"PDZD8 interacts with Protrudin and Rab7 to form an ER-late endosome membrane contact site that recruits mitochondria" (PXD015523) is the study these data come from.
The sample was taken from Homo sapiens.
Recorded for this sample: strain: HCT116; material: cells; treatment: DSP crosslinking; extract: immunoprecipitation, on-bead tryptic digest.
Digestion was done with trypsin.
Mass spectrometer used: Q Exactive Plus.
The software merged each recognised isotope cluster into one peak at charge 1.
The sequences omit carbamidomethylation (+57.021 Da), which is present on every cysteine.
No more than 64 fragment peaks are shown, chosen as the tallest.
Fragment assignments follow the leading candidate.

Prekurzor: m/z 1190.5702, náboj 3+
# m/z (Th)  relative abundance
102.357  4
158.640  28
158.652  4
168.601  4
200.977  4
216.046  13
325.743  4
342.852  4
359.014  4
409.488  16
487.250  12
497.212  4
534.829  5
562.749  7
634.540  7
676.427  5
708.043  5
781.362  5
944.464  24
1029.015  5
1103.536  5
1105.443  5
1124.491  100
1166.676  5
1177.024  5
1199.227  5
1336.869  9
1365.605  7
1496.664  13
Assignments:
ion	m/z
y4	487.250
y9++	562.749
b15++	781.362
b18++	944.464
b20-NH3++	1029.015
y20-H2O++	1103.536
y9	1124.491
y12	1496.664
Shortlist: {"YCVRPNSGIIDAGASINVSVMLQPFDYDPNEK": 0.60}
Measured neutral mass: 3568.689 Da